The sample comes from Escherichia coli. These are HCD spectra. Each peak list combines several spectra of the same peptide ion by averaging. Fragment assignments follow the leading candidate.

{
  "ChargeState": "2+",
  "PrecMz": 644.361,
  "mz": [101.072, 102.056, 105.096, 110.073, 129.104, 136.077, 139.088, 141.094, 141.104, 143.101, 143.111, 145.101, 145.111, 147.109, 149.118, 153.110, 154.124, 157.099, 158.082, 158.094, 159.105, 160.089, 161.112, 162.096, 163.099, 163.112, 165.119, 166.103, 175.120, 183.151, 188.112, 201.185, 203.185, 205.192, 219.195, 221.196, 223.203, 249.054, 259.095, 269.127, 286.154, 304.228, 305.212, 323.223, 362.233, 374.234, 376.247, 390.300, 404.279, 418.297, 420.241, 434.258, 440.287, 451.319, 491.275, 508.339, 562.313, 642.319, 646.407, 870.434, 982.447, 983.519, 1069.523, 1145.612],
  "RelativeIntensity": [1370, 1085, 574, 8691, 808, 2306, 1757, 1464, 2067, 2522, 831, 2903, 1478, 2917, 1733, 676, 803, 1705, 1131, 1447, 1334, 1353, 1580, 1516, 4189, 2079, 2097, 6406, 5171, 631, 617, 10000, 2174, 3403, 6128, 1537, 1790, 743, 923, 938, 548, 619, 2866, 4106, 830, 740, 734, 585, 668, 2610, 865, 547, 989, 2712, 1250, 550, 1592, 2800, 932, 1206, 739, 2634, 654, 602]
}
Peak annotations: {"110.07": "Imm-H", "175.12": "y1", "305.21": "intact tag", "642.32": "y5", "418.30": "b1", "158.09": "y1-NH3", "101.07": "Imm-Q", "870.43": "y7", "646.41": "b3", "390.30": "a1", "286.15": "y2-NH3"}
Top candidate: [iTRAQ8plex]-LLDAMHQR
Estimated confidence: 0.90
Competing matches: none in contention
Modifications: an iTRAQ 8-plex tag on the N-terminus
Elemental formula: C48[13C]7H94N17[15N]O15S
Theoretical neutral mass: 1286.7072 Da
Bonds covered: 3 of 7
Protein: 4-alpha-glucanotransferase (malQ, P15977)
Location: 37-44
Taxon: Escherichia coli
Residues the ladder does not order: L2-D3, A4-Q7